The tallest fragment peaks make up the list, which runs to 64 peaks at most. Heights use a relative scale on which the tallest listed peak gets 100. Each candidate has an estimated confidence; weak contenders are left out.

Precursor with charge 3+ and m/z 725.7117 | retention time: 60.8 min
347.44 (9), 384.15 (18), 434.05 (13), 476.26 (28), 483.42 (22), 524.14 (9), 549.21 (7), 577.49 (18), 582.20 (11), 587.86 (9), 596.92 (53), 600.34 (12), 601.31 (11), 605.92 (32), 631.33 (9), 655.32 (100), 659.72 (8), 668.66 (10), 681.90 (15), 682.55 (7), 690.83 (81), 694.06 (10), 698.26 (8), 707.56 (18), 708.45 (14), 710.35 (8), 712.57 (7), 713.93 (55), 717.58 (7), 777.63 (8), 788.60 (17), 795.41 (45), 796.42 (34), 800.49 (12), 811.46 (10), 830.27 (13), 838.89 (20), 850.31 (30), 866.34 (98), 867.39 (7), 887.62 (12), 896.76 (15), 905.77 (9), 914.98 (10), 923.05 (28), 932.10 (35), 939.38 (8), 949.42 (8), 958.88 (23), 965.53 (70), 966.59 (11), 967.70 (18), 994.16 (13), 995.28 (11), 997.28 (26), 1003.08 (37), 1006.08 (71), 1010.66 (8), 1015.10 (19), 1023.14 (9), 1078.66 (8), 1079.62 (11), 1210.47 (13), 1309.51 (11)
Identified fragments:
* 347.44 = y3+ +TVK
* 476.26 = y4+ +E
* 577.49 = y5+ +T
* 795.41 = y6+ +W(diox)
* 866.34 = y7+ +A
* 965.53 = y8+ +V
* 483.42 = y8++
* 1078.66 = y9+ +L
* 788.60 = y14++
* 838.89 = y15++ +T
* 896.76 = y16++ +D
* 932.10 = y17++ +A
* 967.70 = y18++ +A
* 1003.08 = y19++ +A
* 384.15 = b5+
* 600.34 = b7+ +DT
* 939.38 = b10+ +PEI
* 1010.66 = b11+ +A
* 549.21 = b12++ +S
* 1210.47 = b13+ +L
* 605.92 = b13++
* 1309.51 = b14+ +V
* 655.32 = b14++
* 690.83 = b15++ +A
* 850.31 = b17++ +W(diox)T
* 914.98 = b18++ +E
* 1015.10 = b20++ +TV
* 887.62 = y16-H2O++
* 994.16 = y19-H2O++
* 582.20 = b7-H2O+
* 596.92 = b13-H2O++
* 681.90 = b15-H2O++
* 1006.08 = b20-H2O++
* 867.39 = y7+ M+1
* 966.59 = y8+ M+1
Sequence: GLAAADTPEIASLVAW(diox)TETVK
Assignment confidence: highly likely, 90%
Lower-ranked matches: n/a
PTMs: dioxidation on W16
Formula: C96H155N23O34
Calculated monoisotopic mass: 2174.1107 Da
Backbone bonds with an ion: 16 of 20
Observed mass: 2174.113 Da

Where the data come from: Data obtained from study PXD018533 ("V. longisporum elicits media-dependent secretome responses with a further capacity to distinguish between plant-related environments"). Sampled organism(s): Verticillium longisporum. Supernatant proteins precipitated with TCA/acetone, separated by 12% SDS-PAGE, lanes cut into ten slices, in-gel trypsin digestion; C18 PepMap nano-LC with LTQ Velos Pro MS/MS; Proteome Discoverer Sequest/Mascot search, spectral counting. Sample details: strain: Vl43; material: culture supernatant (exoproteome); medium: simulated xylem medium; time: 4 days in test medium after 4 days pre-culture. Protease used: trypsin. MS/MS on LTQ Orbitrap Velos, fragmentation by CID. Fragment tolerance: 0.5 m/z.